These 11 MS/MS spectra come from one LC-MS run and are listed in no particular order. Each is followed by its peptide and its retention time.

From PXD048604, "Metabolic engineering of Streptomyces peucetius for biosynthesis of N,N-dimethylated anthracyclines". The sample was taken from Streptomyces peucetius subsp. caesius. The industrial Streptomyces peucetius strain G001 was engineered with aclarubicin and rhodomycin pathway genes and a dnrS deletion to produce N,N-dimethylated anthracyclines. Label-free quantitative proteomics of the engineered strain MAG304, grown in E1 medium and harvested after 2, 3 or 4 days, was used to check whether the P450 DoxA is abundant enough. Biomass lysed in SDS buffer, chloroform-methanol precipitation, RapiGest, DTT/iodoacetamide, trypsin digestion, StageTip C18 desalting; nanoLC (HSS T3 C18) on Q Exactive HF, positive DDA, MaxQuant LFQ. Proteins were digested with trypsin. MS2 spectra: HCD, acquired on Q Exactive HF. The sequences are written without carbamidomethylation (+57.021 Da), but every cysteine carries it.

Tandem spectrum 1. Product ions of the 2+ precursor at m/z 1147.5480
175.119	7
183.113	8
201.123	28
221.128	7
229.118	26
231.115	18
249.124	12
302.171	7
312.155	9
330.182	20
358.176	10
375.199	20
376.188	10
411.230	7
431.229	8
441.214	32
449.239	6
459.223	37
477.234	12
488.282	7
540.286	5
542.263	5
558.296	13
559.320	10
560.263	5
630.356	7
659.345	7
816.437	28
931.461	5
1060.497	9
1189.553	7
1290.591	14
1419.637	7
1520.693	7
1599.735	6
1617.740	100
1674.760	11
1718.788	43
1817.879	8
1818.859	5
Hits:
#1 EVFTVTPTETEEDWAAIAER (99%)
Assignments: y_1+ = 175.119 | a_2+ = 201.123 | FT-CO internal = 221.128 | b_2+ = 229.118 | FT-H2O internal = 231.115 | FT internal = 249.124 | TVT internal = 302.171 | b_3-H2O+ = 358.176 | y_3+ = 375.199 | b_3+ = 376.188 | a_4+ = 449.239 | b_4-H2O+ = 459.223 | b_4+ = 477.234 | y_4+ = 488.282 | b_5-H2O+ = 558.296 | y_5+ = 559.320 | y_6+ = 630.356 | b_6-H2O+ = 659.345 | y_7+ = 816.437 | y_8+ = 931.461 | y_9+ = 1060.497 | y_10+ = 1189.553 | y_11+ = 1290.591 | y_12+ = 1419.637 | y_13+ = 1520.693 | y_14-H2O+ = 1599.735 | y_14+ = 1617.740 | y_15+ = 1718.788
RT: 60.4 min

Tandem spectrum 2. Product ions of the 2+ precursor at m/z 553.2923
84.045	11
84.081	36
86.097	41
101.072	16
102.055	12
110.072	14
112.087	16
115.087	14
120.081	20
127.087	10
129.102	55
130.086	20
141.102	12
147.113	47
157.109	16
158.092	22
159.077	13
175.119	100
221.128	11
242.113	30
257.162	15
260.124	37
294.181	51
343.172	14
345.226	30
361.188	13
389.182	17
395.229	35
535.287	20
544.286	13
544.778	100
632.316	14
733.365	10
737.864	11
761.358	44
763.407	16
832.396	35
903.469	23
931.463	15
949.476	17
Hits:
#1 RGEAFAEAVR (99%)
Assignments: imm E-H2O = 84.045 | imm E = 102.055 | imm R-NH3 = 112.087 | imm F = 120.081 | y_1-H2O+ = 157.109 | y_1-NH3+ = 158.092 | y_1+ = 175.119 | y_2-NH3+ = 257.162 | b_3+ = 343.172 | y_3+ = 345.226 | parent-H2O++ = 544.286 | parent-NH3++ = 544.778 | b_6+ = 632.316 | a_7+ = 733.365 | b_7+ = 761.358 | y_7+ = 763.407 | b_8+ = 832.396 | a_9+ = 903.469 | b_9+ = 931.463 | y_9+ = 949.476
RT: 25.7 min

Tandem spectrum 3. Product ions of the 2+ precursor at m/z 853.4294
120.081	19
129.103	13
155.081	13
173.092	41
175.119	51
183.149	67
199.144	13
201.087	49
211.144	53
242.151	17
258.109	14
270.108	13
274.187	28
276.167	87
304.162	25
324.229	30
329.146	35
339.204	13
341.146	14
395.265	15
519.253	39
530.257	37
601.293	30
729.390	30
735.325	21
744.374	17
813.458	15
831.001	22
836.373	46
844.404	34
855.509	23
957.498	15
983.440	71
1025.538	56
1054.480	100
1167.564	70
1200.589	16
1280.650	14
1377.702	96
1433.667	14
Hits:
#1 AEQPILAFTTDQDTR (99%)
Assignments: imm F = 120.081 | a_2+ = 173.092 | y_1+ = 175.119 | PI-CO internal = 183.149 | b_2+ = 201.087 | PI internal = 211.144 | EQ internal = 258.109 | y_2+ = 276.167 | PIL internal = 324.229 | b_3+ = 329.146 | QPI internal = 339.204 | PILA internal = 395.265 | y_4+ = 519.253 | y_6+ = 735.325 | y_13-H2O++ = 744.374 | y_7+ = 836.373 | y_8+ = 983.440 | y_9+ = 1054.480 | y_10+ = 1167.564 | y_11+ = 1280.650 | y_12+ = 1377.702
RT: 47.8 min

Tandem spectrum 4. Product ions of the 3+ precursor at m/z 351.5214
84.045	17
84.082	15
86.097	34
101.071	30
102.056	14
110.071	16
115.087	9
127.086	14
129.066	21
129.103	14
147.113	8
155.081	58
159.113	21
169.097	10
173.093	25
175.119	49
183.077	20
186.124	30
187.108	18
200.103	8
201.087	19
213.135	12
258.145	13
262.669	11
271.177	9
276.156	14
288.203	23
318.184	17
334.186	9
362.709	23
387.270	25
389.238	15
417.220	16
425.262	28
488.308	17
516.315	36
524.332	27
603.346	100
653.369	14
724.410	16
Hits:
#1 EAGAAEVHIR (99%)
Assignments: imm E-H2O = 84.045 | imm L/I = 86.097 | AG-CO internal = 101.071 | a_1+ = 102.056 | imm H = 110.071 | AG internal = 129.066 | a_2+ = 173.093 | y_1+ = 175.119 | b_2-H2O+ = 183.077 | AGA internal = 200.103 | b_2+ = 201.087 | y_3++ = 213.135 | y_4++ = 262.669 | y_2-NH3+ = 271.177 | y_2+ = 288.203 | y_5-H2O++ = 318.184 | y_6++ = 362.709 | y_3+ = 425.262 | y_4+ = 524.332 | y_5+ = 653.369 | y_6+ = 724.410
RT: 22.8 min

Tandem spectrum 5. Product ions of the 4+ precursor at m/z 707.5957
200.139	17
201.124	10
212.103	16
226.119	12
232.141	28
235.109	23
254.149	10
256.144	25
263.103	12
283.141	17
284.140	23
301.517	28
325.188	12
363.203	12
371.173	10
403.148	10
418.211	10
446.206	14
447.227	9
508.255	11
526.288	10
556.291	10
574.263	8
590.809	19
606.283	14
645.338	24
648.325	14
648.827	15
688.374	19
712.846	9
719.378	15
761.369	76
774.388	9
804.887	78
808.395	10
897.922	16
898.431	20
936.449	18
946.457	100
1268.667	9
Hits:
#1 AKYPNAYQPWSPEDEERLLAMYR (99%)
Assignments: b_2+ = 200.139 | PN internal = 212.103 | QP internal = 226.119 | AY internal = 235.109 | PW-CO internal = 256.144 | PNA internal = 283.141 | PW internal = 284.140 | b_3+ = 363.203 | PWS internal = 371.173 | YPNA internal = 446.206 | b_9-H2O++ = 508.255 | y_8++ = 526.288 | b_5-H2O+ = 556.291 | PNAYQ internal = 574.263 | y_9++ = 590.809 | b_6+ = 645.338 | y_10++ = 648.325 | y_10++ iso1 = 648.827 | y_11++ = 712.846 | y_12++ = 761.369 | y_13++ = 804.887 | b_7+ = 808.395 | y_14++ = 897.922 | y_14++ iso1 = 898.431 | b_8+ = 936.449 | y_15++ = 946.457
RT: 56.1 min

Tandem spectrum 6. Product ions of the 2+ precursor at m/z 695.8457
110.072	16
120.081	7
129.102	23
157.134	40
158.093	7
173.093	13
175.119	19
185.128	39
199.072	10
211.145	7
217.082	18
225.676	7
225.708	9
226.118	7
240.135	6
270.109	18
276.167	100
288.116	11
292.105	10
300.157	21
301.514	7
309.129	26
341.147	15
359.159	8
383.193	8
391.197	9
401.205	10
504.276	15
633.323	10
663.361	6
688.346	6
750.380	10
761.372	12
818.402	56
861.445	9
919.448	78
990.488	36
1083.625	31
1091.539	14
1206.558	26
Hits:
#1 LADTATGQEIDTR (99%)
Assignments: a_2+ = 157.134 | y_1-NH3+ = 158.093 | TA internal = 173.093 | y_1+ = 175.119 | b_2+ = 185.128 | DT-H2O internal = 199.072 | DT internal = 217.082 | y_2+ = 276.167 | b_3+ = 300.157 | ADTA internal = 359.159 | b_4-H2O+ = 383.193 | y_3+ = 391.197 | b_4+ = 401.205 | y_4+ = 504.276 | y_5+ = 633.323 | y_6+ = 761.372 | y_7+ = 818.402 | y_8+ = 919.448 | y_9+ = 990.488 | y_10+ = 1091.539 | y_11+ = 1206.558
RT: 25.3 min

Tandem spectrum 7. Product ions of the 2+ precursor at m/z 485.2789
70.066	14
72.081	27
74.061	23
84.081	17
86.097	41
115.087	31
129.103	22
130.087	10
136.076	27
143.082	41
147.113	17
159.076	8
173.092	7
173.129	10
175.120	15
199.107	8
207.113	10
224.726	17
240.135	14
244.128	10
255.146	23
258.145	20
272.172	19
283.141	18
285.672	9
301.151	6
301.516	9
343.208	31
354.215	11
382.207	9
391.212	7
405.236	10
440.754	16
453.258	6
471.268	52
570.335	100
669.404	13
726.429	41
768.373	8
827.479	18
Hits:
#1 AATGVVQAPR (99%)
Assignments: imm P = 70.066 | imm V = 72.081 | imm T = 74.061 | a_2+ = 115.087 | b_2+ = 143.082 | TG internal = 159.076 | AT internal = 173.092 | y_1+ = 175.120 | TGV-H2O internal = 240.135 | b_3+ = 244.128 | y_2-NH3+ = 255.146 | TGV internal = 258.145 | y_2+ = 272.172 | b_4-H2O+ = 283.141 | y_5++ = 285.672 | b_4+ = 301.151 | y_3+ = 343.208 | b_5-H2O+ = 382.207 | y_8-H2O++ = 405.236 | y_9-H2O++ = 440.754 | y_4-H2O+ = 453.258 | y_4+ = 471.268 | y_5+ = 570.335 | y_6+ = 669.404 | y_7+ = 726.429 | y_8+ = 827.479
RT: 22.9 min

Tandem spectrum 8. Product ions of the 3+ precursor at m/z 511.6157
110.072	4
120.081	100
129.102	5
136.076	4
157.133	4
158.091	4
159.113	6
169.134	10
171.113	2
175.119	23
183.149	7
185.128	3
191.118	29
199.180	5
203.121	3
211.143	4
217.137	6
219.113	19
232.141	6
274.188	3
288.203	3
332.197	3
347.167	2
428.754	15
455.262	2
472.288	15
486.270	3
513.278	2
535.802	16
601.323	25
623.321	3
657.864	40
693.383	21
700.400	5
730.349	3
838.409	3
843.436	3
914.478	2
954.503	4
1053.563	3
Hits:
#1 FALMVDRVEPTVR (99%)
Assignments: imm F = 120.081 | AL-CO internal = 157.133 | y_1-NH3+ = 158.091 | y_1+ = 175.119 | AL internal = 185.128 | a_2+ = 191.118 | b_2+ = 219.113 | y_2+ = 274.188 | b_3+ = 332.197 | y_7++ = 428.754 | y_4-NH3+ = 455.262 | y_4+ = 472.288 | y_8++ = 486.270 | y_9++ = 535.802 | y_11++ = 657.864 | y_12++ = 693.383 | y_6+ = 700.400 | y_8-NH3+ = 954.503 | y_9-NH3+ = 1053.563
RT: 45.9 min

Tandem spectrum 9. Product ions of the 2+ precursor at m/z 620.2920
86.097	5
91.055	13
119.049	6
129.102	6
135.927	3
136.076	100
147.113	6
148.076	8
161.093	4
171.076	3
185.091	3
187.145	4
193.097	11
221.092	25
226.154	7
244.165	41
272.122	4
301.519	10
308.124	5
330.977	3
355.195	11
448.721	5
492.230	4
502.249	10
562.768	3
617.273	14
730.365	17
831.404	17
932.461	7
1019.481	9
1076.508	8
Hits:
#1 YGSTTIDEEPK (99%)
Assignments: imm L/I = 86.097 | y_1-H2O+ = 129.102 | imm Y = 136.076 | y_1+ = 147.113 | a_2+ = 193.097 | b_2+ = 221.092 | y_2-H2O+ = 226.154 | y_2+ = 244.165 | b_3+ = 308.124 | y_3-H2O+ = 355.195 | y_4+ = 502.249 | y_5+ = 617.273 | y_6+ = 730.365 | y_7+ = 831.404 | y_8+ = 932.461 | y_9+ = 1019.481 | y_10+ = 1076.508
RT: 24.1 min

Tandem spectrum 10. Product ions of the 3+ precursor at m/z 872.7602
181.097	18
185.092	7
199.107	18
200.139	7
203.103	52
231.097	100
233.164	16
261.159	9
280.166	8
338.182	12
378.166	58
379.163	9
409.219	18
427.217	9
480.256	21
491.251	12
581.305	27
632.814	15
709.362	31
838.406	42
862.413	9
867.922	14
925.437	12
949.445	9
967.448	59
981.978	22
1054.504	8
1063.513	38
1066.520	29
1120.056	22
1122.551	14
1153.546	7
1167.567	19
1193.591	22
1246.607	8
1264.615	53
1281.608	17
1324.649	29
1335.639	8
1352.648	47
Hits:
#1 TEFLYLDRDQAPTVEEQTAAYR (99%)
Assignments: PT-H2O internal = 181.097 | PT internal = 199.107 | a_2+ = 203.103 | b_2+ = 231.097 | FL-CO internal = 233.164 | FL internal = 261.159 | y_2+ = 338.182 | b_3+ = 378.166 | y_3+ = 409.219 | PTVE internal = 427.217 | y_4+ = 480.256 | b_4+ = 491.251 | y_5+ = 581.305 | y_11++ = 632.814 | y_6+ = 709.362 | y_7+ = 838.406 | y_15++ = 867.922 | y_16++ = 925.437 | y_8-H2O+ = 949.445 | y_8+ = 967.448 | y_17++ = 981.978 | y_18-H2O++ = 1054.504 | y_18++ = 1063.513 | y_9+ = 1066.520 | y_19++ = 1120.056 | b_9+ = 1153.546 | y_10+ = 1167.567 | y_20++ = 1193.591 | y_11-H2O+ = 1246.607 | y_11+ = 1264.615 | b_10+ = 1281.608 | a_11+ = 1324.649 | b_11+ = 1352.648
RT: 47.5 min

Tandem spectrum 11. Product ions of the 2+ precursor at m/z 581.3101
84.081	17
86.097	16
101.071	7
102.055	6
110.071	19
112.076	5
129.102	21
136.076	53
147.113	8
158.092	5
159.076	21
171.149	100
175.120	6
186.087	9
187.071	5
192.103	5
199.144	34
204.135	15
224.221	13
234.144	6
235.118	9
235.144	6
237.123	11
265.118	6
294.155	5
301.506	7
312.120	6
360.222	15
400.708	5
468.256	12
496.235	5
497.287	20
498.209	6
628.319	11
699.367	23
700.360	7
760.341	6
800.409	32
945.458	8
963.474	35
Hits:
#1 VVYTAMHGVGK (99%)
Assignments: imm K-NH3 = 84.081 | imm H = 110.071 | y_1-H2O+ = 129.102 | imm Y = 136.076 | y_1+ = 147.113 | a_2+ = 171.149 | b_2+ = 199.144 | y_2+ = 204.135 | YT-CO internal = 237.123 | YT internal = 265.118 | HGV internal = 294.155 | y_4+ = 360.222 | y_8++ = 400.708 | y_5+ = 497.287 | y_6+ = 628.319 | y_7+ = 699.367 | y_8+ = 800.409 | y_9-H2O+ = 945.458 | y_9+ = 963.474
RT: 26.5 min